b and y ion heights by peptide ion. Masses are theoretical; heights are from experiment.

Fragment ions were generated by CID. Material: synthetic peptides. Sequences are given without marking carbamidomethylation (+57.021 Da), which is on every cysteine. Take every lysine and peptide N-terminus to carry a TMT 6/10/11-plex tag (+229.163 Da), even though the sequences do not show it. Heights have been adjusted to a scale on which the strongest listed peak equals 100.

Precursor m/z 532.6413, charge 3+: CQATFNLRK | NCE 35
188.6415 <3%> [y(1)^2]
323.2341 <8%> [y(3)^2]
376.2757 <72%> [y(1)]
380.2556 <4%> [y(4)^2]
390.2009 <14%> [b(1)]
453.7898 <10%> [y(5)^2]
504.3136 <19%> [y(6)^2]
518.2595 <100%> [b(2)]
539.8322 <13%> [y(7)^2]
589.2966 <25%> [b(3)]
603.8615 <42%> [y(8)^2]
610.8240 <16%> [b(8)^2]
645.4609 <4%> [y(3)]
690.3442 <37%> [b(4)]
759.5038 <2%> [y(4)]
837.4127 <9%> [b(5)]
906.5723 <3%> [y(5)]
951.4556 <13%> [b(6)]
1007.6199 <2%> [y(6)]
1064.5397 <3%> [b(7)]
1078.6571 <2%> [y(7)]

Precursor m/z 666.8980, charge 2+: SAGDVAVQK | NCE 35
317.2022 <8%> [b(1)]
376.2757 <32%> [y(1)]
387.2578 <1%> [y(5)^2]
388.2393 <6%> [b(2)]
445.2608 <4%> [b(3)]
473.2820 <19%> [y(7)^2]
504.3343 <26%> [y(2)]
508.8005 <2%> [y(8)^2]
560.2878 <69%> [b(4)]
603.4027 <30%> [y(3)]
659.3562 <100%> [b(5)]
674.4398 <11%> [y(4)]
730.3933 <15%> [b(6)]
773.5082 <47%> [y(5)]
829.4617 <19%> [b(7)]
888.5352 <6%> [y(6)]
945.5566 <9%> [y(7)]
957.5203 <14%> [b(8)]
1016.5938 <9%> [y(8)]

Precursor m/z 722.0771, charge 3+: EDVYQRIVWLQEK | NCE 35
359.2128 <8%> [b(1)]
376.2757 <20%> [y(1)]
474.2397 <39%> [b(2)]
505.3183 <13%> [y(2)]
510.7692 <18%> [b(6)^2]
567.3113 <7%> [b(7)^2]
573.3082 <15%> [b(3)]
616.8455 <19%> [b(8)^2]
633.3769 <24%> [y(3)]
650.9006 <4%> [y(8)^2]
709.8851 <12%> [b(9)^2]
714.9299 <2%> [y(9)^2]
736.3715 <10%> [b(4)]
746.4610 <19%> [y(4)]
766.4271 <14%> [b(10)^2]
796.4615 <12%> [y(10)^2]
830.4564 <18%> [b(11)^2]
845.9957 <100%> [y(11)^2]
864.4301 <6%> [b(5)]
894.9777 <30%> [b(12)^2]
903.5092 <35%> [y(12)^2]
932.5403 <27%> [y(5)]
1020.5312 <3%> [b(6)]
1031.6086 <8%> [y(6)]
1133.6152 <1%> [b(7)]
1144.6927 <8%> [y(7)]
1232.6836 <4%> [b(8)]
1418.7629 <1%> [b(9)]
1531.8470 <2%> [b(10)]

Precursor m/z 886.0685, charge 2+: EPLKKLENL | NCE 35
359.2128 <14%> [b(1)]
456.2656 <1%> [b(2)]
463.8074 <2%> [b(4)^2]
569.3496 <2%> [b(3)]
601.8973 <4%> [y(6)^2]
642.4363 <23%> [b(5)^2]
698.9784 <18%> [b(6)^2]
706.9657 <100%> [y(8)^2]
763.4997 <63%> [b(7)^2]
820.5211 <68%> [b(8)^2]
845.5294 <8%> [y(5)]
926.6075 <5%> [b(4)]
1202.7872 <4%> [y(6)]
1396.9495 <1%> [b(6)]
1412.9241 <24%> [y(8)]

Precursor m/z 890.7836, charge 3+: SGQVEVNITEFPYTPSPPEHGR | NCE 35
346.6774 <14%> [y(6)^2]
369.1993 <7%> [y(3)]
374.2237 <1%> [b(2)]
390.1934 <2%> [y(7)^2]
438.7198 <5%> [y(8)^2]
489.2436 <8%> [y(9)^2]
498.2419 <2%> [y(4)]
502.2823 <9%> [b(3)]
570.7753 <28%> [y(10)^2]
595.2947 <10%> [y(5)]
601.3507 <17%> [b(4)]
619.3016 <32%> [y(11)^2]
692.3475 <50%> [y(6)]
730.3933 <50%> [b(5)]
757.3572 <7%> [y(13)^2]
779.3795 <10%> [y(7)]
807.8810 <4%> [y(14)^2]
829.4617 <45%> [b(6)]
864.4230 <6%> [y(15)^2]
876.4323 <98%> [y(8)]
921.4445 <2%> [y(16)^2]
943.5046 <45%> [b(7)]
970.9787 <4%> [y(17)^2]
977.4799 <24%> [y(9)]
1056.5887 <29%> [b(8)]
1140.5432 <15%> [y(10)]
1157.6364 <10%> [b(9)]
1220.1051 <10%> [b(20)^2]
1237.5961 <100%> [y(11)]
1248.6158 <4%> [b(21)^2]
1286.6790 <34%> [b(10)]
1384.6644 <16%> [y(12)]
1433.7474 <53%> [b(11)]
1513.7070 <4%> [y(13)]
1614.7546 <4%> [y(14)]
1693.8635 <2%> [b(13)]
1794.9111 <3%> [b(14)]
1978.9960 <1%> [b(16)]

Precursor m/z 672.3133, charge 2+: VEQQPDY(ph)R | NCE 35
329.2386 <6%> [b(1)]
418.1486 <96%> [y(2)]
458.2812 <12%> [b(2)]
586.3398 <9%> [b(3)]
630.2283 <11%> [y(4)]
714.3984 <24%> [b(4)]
926.4781 <100%> [b(6)]
1015.3881 <3%> [y(7)]
1169.5077 <4%> [b(7)]

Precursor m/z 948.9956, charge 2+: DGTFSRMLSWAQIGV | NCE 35
345.1971 <7%> [b(1)]
503.2663 <1%> [b(3)]
512.7578 <2%> [b(7)^2]
569.2999 <2%> [b(8)^2]
612.8159 <4%> [b(9)^2]
650.3347 <2%> [b(4)]
673.3668 <1%> [y(6)]
705.8555 <5%> [b(10)^2]
737.3668 <2%> [b(5)]
741.3741 <20%> [b(11)^2]
748.3900 <1%> [y(13)^2]
760.3988 <2%> [y(7)]
776.9007 <1%> [y(14)^2]
805.4034 <100%> [b(12)^2]
861.9454 <54%> [b(13)^2]
873.4828 <2%> [y(8)]
890.4561 <47%> [b(14)^2]
893.4678 <7%> [b(6)]
1024.5083 <2%> [b(7)]
1137.5924 <5%> [b(8)]
1224.6244 <3%> [b(9)]
1247.6565 <2%> [y(11)]
1394.7250 <1%> [y(12)]
1410.7037 <4%> [b(10)]
1481.7408 <3%> [b(11)]
1552.7941 <7%> [y(14)]
1609.7994 <2%> [b(12)]